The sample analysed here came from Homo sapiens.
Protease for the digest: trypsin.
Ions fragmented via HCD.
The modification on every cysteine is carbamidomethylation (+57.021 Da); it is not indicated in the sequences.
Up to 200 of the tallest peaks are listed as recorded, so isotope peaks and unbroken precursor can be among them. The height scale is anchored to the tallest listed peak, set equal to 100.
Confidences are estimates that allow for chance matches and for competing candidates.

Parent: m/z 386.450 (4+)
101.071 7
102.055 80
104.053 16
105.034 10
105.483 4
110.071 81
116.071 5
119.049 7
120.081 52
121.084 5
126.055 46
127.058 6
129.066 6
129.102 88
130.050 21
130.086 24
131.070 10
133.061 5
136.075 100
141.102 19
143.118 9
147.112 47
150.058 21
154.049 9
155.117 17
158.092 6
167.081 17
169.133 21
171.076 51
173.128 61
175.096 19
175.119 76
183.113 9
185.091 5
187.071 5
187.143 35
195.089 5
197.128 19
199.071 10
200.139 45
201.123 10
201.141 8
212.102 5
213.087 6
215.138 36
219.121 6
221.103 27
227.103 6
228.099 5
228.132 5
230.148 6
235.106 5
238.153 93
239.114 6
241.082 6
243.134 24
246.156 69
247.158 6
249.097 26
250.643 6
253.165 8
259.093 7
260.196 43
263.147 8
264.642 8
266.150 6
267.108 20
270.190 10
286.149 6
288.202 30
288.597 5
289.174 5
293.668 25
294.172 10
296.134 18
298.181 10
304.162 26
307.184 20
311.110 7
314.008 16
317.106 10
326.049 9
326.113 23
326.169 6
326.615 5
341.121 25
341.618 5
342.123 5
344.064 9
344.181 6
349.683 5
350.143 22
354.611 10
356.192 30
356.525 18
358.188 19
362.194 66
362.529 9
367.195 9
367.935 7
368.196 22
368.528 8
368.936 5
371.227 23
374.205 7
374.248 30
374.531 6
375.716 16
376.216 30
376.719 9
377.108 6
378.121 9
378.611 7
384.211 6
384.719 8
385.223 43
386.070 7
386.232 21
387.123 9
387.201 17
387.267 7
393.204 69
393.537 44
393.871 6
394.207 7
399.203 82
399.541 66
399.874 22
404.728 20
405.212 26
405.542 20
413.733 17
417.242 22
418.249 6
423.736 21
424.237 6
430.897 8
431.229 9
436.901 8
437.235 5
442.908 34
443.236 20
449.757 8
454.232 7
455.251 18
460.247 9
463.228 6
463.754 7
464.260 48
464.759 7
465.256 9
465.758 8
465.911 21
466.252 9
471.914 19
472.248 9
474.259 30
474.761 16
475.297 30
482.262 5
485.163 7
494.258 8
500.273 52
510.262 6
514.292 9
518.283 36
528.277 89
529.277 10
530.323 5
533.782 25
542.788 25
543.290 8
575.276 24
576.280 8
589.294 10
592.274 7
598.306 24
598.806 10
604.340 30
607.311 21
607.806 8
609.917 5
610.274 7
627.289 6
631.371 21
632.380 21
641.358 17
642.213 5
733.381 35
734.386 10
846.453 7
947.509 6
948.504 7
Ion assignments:
- a1, 102.055
- Imm-H, 110.071
- y1-17, 158.092
- y1, 175.119
- b2-18, 199.071
- y4^2+, 238.153
- y2, 246.156
- y2 M+1, 247.158
- y5-18^2+, 293.668
- y5-18^2+ M+1, 294.172
- int TLE-18, 326.169
- int TLE, 344.181
- y6-18^2+, 358.188
- y9^3+, 362.194
- y9^3+ M+1, 362.529
- y6^2+, 367.195
- y3, 374.248
- y10^3+, 405.212
- y7^2+, 423.736
- y7^2+ M+1, 424.237
- y11^3+, 442.908
- y8-18^2+, 465.256
- y8-18^2+ M+1, 465.758
- y12^3+, 471.914
- y12^3+ M+1, 472.248
- y8^2+, 474.259
- y8^2+ M+1, 474.761
- y4, 475.297
- y9-18^2+, 533.782
- y9^2+, 542.788
- y9^2+ M+1, 543.290
- y10-18^2+, 598.306
- y10-18^2+ M+1, 598.806
- y5, 604.340
- y10^2+, 607.311
- y6, 733.381
- y6 M+1, 734.386
- y8, 947.509
Top candidate: ESLEHTLEETKAR - high
Modified residues: none
Chemical formula: C64H107N19O25
Theoretical neutral mass: 1541.7686 Da
Protein match: Keratin, type I cytoskeletal 20 (KRT20, P35900)
Protein positions: 308-320
Species: Homo sapiens
Neutral mass: 1541.771 Da
Residues whose order the peaks leave open: none